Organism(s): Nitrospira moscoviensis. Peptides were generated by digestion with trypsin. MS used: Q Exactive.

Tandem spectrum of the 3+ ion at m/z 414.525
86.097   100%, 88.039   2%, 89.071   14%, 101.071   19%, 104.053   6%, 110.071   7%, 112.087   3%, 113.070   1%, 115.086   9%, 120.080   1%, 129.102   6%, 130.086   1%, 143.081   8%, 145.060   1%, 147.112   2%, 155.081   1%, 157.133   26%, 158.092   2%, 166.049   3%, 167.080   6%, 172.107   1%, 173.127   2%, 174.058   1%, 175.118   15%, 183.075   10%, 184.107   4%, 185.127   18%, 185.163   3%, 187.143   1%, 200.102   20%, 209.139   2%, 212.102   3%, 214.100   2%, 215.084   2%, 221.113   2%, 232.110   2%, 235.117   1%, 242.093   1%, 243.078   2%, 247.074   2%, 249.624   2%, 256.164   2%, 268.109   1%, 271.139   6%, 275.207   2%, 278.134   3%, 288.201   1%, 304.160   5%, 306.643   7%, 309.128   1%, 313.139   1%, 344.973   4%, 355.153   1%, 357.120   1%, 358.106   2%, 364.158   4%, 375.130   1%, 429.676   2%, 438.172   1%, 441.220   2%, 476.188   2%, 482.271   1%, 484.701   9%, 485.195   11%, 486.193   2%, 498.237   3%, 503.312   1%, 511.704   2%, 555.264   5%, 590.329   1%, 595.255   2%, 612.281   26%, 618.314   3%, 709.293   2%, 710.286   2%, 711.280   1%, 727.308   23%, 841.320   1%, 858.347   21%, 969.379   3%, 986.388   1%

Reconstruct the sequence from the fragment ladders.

From precursor m/z 414.525 and charge 3+, the neutral mass comes to 1240.553 Da.

Start at 19.018 (water plus a proton) and follow the y series from the C-terminus:
y1 175.118: +156.100 = R
y2 304.160: +129.042 = E
y3 441.220: +137.060 = H
y4 498.237: +57.017 = G
y5 555.264: +57.027 = G
y6 612.281: +57.017 = G
y7 727.308: +115.027 = D
y8 858.347: +131.039 = M
Last y ion to MH+: 383.21 = residues left unassigned

b series, N-terminal end first, starting from the mass of a proton (1.007):
b2 185.127: +184.120 = a gap consistent with A + L/I
b3 256.164: +71.037 = A

Given the precursor mass, the b ion at 256.164 and the y ion at 858.347 break bonds that are 128.06 apart: Q

The steps fix [184.120]AQMDGGGHER, where a mass stands for residues that they leave open.

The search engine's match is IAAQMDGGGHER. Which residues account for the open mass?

IA accounts for the 184.120 gap (calc. 184.121).
Peptide mass: 1240.562 Da (calculated).

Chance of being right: 0.99
Peak assignments: 175.118 y1 +R, 304.160 y2 +E, 441.220 y3 +H, 221.113 y3^2, 498.237 y4 +G, 249.624 y4^2, 555.264 y5 +G, 278.134 y5^2, 612.281 y6 +G, 306.643 y6^2, 727.308 y7 +D, 364.158 y7^2, 858.347 y8 +M, 429.676 y8^2, 185.127 b2 +IA, 256.164 b3 +A, 158.092 y1-NH3, 595.255 y6-NH3, 709.293 y7-H2O, 710.286 y7-NH3, 355.153 y7-H2O^2, 841.320 y8-NH3, 969.379 y9-NH3, 484.701 y9-H2O^2, 485.195 y9-NH3^2, 157.133 a2, 115.086 int. AA-CO, 143.081 int. AA, 172.107 int. AQ-CO, 200.102 int. AQ, 247.074 int. MD, 271.139 int. AAQ, 309.128 int. GGGH, 375.130 int. QMD, 86.097 imm(L/I), 88.039 imm(D), 101.071 imm(Q), 104.053 imm(M), 110.071 imm(H), 112.087 imm(R-NH3)